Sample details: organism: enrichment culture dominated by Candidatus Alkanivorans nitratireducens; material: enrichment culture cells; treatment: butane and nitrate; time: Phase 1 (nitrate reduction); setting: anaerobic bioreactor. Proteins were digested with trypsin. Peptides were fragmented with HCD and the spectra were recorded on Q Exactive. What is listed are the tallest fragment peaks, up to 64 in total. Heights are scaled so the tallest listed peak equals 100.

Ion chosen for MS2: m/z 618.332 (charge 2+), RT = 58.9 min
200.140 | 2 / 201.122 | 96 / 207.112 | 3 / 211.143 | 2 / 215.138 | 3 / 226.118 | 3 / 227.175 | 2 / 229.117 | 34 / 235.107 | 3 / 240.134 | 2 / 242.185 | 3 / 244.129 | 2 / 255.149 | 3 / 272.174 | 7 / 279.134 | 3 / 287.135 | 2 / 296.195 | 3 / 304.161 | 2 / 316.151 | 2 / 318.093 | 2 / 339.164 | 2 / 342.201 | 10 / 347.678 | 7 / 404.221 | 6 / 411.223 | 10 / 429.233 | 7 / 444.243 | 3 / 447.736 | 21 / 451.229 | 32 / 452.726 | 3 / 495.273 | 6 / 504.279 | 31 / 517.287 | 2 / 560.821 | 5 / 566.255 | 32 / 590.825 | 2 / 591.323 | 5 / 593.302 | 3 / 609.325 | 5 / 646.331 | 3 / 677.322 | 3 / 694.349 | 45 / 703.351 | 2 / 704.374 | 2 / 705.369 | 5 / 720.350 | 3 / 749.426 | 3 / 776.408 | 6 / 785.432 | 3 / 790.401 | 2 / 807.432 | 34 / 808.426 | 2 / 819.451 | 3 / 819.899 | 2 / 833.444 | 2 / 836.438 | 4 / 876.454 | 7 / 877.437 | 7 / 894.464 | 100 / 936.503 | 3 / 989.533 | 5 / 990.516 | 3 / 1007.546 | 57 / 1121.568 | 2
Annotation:
304.161	y2 +ER
451.229	y3 +F
566.255	y4 +D
694.349	y5 +K
347.678	y5++
807.432	y6 +L
404.221	y6++
894.464	y7 +S
447.736	y7++
1007.546	y8 +L
504.279	y8++
560.821	y9++ +I
229.117	b2 +DI
342.201	b3 +L
429.233	b4 +S
785.432	b7 +LKD
287.135	y2-NH3
677.322	y5-NH3
339.164	y5-NH3++
790.401	y6-NH3
876.454	y7-H2O
877.437	y7-NH3
989.533	y8-H2O
990.516	y8-NH3
495.273	y8-H2O++
411.223	b4-H2O
201.122	a2
609.325	p-H2O++
227.175	int(IL)
242.185	int(LK)
244.129	int(KD)
444.243	int(SLKD)
Best hit: DILSLKDFER
Estimated confidence: 0.99
PTMs: none
Molecular formula: C55H90N14O18
Theoretical neutral mass: 1234.6558 Da
Explained intensity: 86%
Bonds covered: 8 of 9
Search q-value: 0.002
Residues whose order the peaks leave open: E9-R10